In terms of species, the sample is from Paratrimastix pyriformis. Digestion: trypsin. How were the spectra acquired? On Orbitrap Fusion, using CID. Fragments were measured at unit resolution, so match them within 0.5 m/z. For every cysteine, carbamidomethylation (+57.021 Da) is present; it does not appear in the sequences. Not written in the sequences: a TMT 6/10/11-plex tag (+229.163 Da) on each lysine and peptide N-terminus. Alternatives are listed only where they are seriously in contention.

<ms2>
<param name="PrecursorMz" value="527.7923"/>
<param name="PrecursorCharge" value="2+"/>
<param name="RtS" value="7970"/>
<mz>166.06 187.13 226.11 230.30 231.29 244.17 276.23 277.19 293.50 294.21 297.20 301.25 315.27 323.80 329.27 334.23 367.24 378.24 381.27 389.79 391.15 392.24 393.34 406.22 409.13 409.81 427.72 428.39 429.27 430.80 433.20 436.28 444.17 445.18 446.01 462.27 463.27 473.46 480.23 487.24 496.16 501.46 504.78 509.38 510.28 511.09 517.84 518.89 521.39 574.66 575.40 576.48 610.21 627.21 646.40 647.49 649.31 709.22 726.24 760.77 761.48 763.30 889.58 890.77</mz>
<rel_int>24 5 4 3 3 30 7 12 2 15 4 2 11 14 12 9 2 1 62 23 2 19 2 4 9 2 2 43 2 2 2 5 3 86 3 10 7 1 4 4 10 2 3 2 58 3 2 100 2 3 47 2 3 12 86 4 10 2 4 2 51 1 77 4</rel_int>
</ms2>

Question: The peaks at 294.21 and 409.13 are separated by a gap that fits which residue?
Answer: Peak-to-peak difference 114.92; matches aspartate (D), residue mass 115.03.

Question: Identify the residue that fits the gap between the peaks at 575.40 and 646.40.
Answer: For a gap of 71.00, the match is alanine (A), with residue mass 71.04.

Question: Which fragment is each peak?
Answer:
  166.06 y1
  294.21 y2
  409.13 y3
  480.23 y4
  627.21 y5
  329.27 b1
  428.39 b2
  575.40 b3
  646.40 b4
  761.48 b5
  889.58 b6
  276.23 y2-H2O
  277.19 y2-NH3
  392.24 y3-NH3
  462.27 y4-H2O
  610.21 y5-NH3
  301.25 a1
  518.89 p-H2O++
  393.34 y3-NH3 13C
  429.27 b2 13C
  576.48 b3 13C
  647.49 b4 13C
  890.77 b6 13C

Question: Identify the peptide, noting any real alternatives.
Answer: VVFADQF
Confidence: 99%